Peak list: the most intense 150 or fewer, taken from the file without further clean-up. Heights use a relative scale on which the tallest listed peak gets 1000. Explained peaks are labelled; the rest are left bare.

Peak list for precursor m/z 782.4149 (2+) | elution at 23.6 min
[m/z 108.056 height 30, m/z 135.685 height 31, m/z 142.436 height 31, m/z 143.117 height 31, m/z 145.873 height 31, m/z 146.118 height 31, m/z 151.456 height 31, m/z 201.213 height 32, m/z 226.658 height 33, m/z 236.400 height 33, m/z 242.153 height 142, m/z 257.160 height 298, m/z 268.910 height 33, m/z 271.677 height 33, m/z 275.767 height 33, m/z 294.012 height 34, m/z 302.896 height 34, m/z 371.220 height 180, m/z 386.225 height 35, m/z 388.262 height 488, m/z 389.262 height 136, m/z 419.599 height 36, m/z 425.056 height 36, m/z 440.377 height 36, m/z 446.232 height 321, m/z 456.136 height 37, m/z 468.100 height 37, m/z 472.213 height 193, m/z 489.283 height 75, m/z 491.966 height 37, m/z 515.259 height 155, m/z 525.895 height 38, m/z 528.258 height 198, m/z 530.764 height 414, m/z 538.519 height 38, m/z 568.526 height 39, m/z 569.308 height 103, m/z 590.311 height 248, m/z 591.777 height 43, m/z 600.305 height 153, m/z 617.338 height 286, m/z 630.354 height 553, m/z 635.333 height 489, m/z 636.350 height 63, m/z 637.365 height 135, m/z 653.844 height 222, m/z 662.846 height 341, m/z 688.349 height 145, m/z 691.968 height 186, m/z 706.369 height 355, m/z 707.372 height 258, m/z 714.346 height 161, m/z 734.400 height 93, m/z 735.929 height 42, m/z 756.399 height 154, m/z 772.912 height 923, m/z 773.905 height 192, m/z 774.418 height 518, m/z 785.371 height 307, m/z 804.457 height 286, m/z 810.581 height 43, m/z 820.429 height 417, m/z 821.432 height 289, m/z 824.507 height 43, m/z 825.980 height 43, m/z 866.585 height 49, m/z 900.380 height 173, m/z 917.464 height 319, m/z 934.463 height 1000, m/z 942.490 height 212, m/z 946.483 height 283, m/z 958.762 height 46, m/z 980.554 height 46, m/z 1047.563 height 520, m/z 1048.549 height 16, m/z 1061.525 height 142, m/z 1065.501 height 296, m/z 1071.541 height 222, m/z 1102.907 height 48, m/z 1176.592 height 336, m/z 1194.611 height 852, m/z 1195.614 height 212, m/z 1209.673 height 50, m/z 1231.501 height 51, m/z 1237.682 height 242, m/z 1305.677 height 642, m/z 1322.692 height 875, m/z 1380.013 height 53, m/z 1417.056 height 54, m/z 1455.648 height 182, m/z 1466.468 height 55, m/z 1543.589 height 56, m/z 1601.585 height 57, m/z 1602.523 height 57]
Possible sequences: no confident match

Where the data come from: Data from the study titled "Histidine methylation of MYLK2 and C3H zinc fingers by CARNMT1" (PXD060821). Organisms in this study: Caenorhabditis elegans and Homo sapiens. Conditions of this sample: strain: Flp-In T-REx 293 (HEK293-derived). Digestion of the proteins employed trypsin. The data come from timsTOF Pro.